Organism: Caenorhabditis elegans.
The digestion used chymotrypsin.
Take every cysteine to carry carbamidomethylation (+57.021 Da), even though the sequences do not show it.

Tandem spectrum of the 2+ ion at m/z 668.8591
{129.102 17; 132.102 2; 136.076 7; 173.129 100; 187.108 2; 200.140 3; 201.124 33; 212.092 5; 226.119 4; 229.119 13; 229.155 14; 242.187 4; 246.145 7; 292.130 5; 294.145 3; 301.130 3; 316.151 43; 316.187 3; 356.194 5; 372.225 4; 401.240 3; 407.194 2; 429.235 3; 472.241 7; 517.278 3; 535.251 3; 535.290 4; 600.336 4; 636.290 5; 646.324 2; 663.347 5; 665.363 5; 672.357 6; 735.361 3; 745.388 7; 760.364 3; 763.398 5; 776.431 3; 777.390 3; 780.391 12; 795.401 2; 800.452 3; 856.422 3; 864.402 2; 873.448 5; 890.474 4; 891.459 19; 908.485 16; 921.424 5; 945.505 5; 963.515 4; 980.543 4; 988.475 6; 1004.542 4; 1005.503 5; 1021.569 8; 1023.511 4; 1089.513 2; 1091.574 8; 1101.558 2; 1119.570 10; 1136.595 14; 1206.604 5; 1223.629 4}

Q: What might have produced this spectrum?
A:
* SIDLKDKYQNL [0.99]

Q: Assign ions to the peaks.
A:
132.102  y1
136.076  imm Y
173.129  a2
201.124  b2
229.119  y2-NH3
242.187  LK internal
246.145  y2
292.130  YQ internal
316.151  b3
356.194  y3-H2O
372.225  KDK internal
401.240  a4
407.194  DKY internal
429.235  b4
472.241  DLKD internal
535.251  DKYQ internal
535.290  KDKY internal
665.363  y5
672.357  b6
780.391  y6
800.452  b7
890.474  y7-H2O
891.459  y7-NH3
908.485  y7
945.505  b8-H2O
963.515  b8
1004.542  y8-NH3
1021.569  y8
1091.574  b9
1119.570  y9-NH3
1136.595  y9

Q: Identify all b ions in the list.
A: b2, b3, b4, b6, b7, b8 and b9.

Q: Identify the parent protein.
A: Chaperonin homolog Hsp-60, mitochondrial (hsp-60, P50140), residues 74 to 84.